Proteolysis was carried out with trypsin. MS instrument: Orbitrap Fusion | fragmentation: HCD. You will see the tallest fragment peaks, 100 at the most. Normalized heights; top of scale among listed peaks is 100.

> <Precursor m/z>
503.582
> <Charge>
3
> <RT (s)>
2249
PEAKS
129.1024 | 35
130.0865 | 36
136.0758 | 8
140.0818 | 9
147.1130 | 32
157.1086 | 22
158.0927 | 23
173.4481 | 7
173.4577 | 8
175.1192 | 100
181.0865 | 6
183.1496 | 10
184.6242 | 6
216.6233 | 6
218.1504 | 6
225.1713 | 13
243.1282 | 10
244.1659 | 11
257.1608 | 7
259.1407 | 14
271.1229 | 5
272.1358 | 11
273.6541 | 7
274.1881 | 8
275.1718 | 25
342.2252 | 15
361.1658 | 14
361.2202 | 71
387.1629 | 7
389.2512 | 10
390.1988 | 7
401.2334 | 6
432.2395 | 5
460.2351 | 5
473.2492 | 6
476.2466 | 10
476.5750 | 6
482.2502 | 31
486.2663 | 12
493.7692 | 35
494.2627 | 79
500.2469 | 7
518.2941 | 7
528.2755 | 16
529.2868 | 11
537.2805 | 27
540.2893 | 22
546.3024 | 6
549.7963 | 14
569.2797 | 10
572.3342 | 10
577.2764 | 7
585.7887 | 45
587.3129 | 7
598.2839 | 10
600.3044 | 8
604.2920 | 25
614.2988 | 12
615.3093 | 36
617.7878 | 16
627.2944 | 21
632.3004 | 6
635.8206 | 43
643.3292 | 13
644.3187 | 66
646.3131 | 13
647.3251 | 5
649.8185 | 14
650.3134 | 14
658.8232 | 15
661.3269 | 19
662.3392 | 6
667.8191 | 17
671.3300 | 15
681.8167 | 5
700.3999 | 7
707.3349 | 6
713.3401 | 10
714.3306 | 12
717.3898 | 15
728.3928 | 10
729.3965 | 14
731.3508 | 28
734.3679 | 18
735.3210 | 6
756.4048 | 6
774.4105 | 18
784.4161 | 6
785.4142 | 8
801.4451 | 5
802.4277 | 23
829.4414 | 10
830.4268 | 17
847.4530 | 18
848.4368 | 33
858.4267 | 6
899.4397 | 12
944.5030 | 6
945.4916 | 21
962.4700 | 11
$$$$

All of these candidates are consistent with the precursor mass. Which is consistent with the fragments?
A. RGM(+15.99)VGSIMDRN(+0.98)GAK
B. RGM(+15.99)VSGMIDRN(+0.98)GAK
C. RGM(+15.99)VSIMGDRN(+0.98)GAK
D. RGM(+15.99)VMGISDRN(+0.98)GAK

B: RGM(+15.99)VSGMIDRN(+0.98)GAK. The number of matched b and y ions is 13 for A, 15 for B, 13 for C and 12 for D.

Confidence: almost certain, 99%
What each peak is:
y1-NH3	130.0865
y1-H2O	129.1024
y1	147.1130
prec-CH4SO^3+	482.2502
b6	604.2920
y3	275.1718
b6-CH4SO	540.2893
y6	661.3269
y7	774.4105
y13-H2O^2+	667.8191
b11^2+	617.7878
b7-CH4SO	671.3300
b3	361.1658
b9-CH4SO	899.4397
y9	962.4700
y3-H2O	257.1608
y4	390.1988
y5^2+	273.6541
b3^2+	181.0865
y2	218.1504
b8-CH4SO	784.4161
y7-H2O	756.4048
y5	546.3024
b13^2+	681.8167
a4	432.2395
b4	460.2351